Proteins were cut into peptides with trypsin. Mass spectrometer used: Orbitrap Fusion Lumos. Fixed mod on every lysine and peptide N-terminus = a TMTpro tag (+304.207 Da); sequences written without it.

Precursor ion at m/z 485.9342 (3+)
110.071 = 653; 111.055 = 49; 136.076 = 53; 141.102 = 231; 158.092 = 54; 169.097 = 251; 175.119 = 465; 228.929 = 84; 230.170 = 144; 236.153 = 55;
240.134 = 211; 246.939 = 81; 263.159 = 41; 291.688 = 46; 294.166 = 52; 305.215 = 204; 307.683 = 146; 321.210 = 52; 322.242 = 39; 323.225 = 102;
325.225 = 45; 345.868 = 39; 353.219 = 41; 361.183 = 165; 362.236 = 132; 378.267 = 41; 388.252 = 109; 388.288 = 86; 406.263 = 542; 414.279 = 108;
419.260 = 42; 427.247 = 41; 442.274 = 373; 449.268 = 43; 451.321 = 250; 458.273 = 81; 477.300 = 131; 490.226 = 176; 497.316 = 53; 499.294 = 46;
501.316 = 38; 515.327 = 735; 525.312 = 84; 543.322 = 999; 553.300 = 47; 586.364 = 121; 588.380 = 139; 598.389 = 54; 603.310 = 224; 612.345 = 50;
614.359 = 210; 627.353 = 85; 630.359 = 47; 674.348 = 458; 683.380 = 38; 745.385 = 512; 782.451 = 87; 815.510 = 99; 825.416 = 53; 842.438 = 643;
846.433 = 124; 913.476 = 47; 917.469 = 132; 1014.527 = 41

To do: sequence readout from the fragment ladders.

The precursor sits at m/z 485.9342 with charge 3+, so the neutral mass is 1454.781 Da.

y series, C-terminal end first, starting from the mass of water plus a proton (19.018):
y1 175.119: +156.101 = R
y 361.183: +186.064 = perhaps W, or A + D, or E + G (order unknown)
y 490.226: +129.043 = E
y 603.310: +113.084 = L/I
y 674.348: +71.038 = A
y 745.385: +71.037 = A
y 842.438: +97.053 = P
y 913.476: +71.038 = A
From the final y ion to the whole peptide (MH+): 542.31 = perhaps H + T, after taking off the terminal +304.21 (order unknown)

b ions: N-terminus first, starting mass one proton (1.007):
b1 406.263: +405.256 = T with the terminal +304.21
b2 543.322: +137.059 = H
b3 614.359: +71.037 = A
b5 782.451: +168.092 = perhaps A + P (order unknown)

From these steps alone: THAPAALE[186.064]R. L stands for leucine or isoleucine, which have the same mass.

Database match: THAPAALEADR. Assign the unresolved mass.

AD accounts for the 186.064 gap (calc. 186.064).
Its calculated mass is 1454.780 Da, and the precursor gives 1454.781.

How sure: secure, 99%
Ions assigned: 175.119: y1 +R, 361.183: y3 +AD, 490.226: y4 +E, 603.310: y5 +L, 674.348: y6 +A, 745.385: y7 +A, 842.438: y8 +P, 913.476: y9 +A, 406.263: b1 +T, 543.322: b2 +H, 614.359: b3 +A, 307.683: b3++, 782.451: b5 +PA, 427.247: b6++ +A, 158.092: y1-NH3, 825.416: y8-NH3, 525.312: b2-H2O, 263.159: b2-H2O++, 378.267: a1, 515.327: a2, 586.364: a3, 141.102: int. AP-CO, 169.097: int. AP, 240.134: int. APA, 353.219: int. PAAL, 553.300: int. PAALEA, 110.071: imm(H), 305.215: tag ion